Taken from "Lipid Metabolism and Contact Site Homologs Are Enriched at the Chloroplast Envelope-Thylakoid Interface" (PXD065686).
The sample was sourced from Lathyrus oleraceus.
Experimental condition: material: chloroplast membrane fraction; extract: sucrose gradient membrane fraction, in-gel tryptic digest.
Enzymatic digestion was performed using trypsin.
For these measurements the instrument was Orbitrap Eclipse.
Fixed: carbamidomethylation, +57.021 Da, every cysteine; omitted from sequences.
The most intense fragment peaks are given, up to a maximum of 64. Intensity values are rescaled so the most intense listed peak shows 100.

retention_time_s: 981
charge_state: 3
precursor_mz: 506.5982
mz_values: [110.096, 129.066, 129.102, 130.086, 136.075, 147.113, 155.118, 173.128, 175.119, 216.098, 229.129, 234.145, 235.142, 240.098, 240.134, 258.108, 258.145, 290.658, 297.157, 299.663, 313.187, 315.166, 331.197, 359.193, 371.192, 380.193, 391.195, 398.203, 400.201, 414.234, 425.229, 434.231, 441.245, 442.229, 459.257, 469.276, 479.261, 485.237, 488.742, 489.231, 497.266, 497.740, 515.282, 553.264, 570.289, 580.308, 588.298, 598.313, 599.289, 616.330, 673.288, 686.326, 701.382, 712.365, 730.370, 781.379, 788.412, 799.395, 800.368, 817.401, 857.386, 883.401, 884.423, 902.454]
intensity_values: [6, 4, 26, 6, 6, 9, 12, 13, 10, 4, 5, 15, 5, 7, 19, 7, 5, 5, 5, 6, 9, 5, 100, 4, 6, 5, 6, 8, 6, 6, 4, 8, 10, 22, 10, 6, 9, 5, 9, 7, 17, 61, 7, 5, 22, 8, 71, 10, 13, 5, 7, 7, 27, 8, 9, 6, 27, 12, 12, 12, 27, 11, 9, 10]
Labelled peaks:
y1-18	129.102
y1-17	130.086
y1	147.113
int(TN)	216.098
y2	234.145
int(EQ-18)	240.098
b2-18	240.134
int(EQ)	258.108
b2	258.145
b3-18	297.157
b6-18(2+)	299.663
y3-18	313.187
b3	315.166
y3	331.197
int(GTVT)	359.193
int(IEQ)	371.192
b4-18	398.203
b8-18(2+)	400.201
y4-18	441.245
y4-17	442.229
y4	459.257
b5-18	497.266
b5	515.282
y5-18	570.289
y5	588.298
b6-18	598.313
b6	616.330
y6	701.382
b7-18	712.365
b7	730.370
y7	788.412
b8-18	799.395
b8	817.401
y8	902.454
Shortlist:
* EKGTVTNSIEQPSK [99%]
Mods: none | Elemental formula: C63H108N18O25 | Bonds covered: 11 of 13 | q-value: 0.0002 | Precursor neutral mass: 1516.773 Da | Order not fixed by the main ion series: E1-K2, T4-V5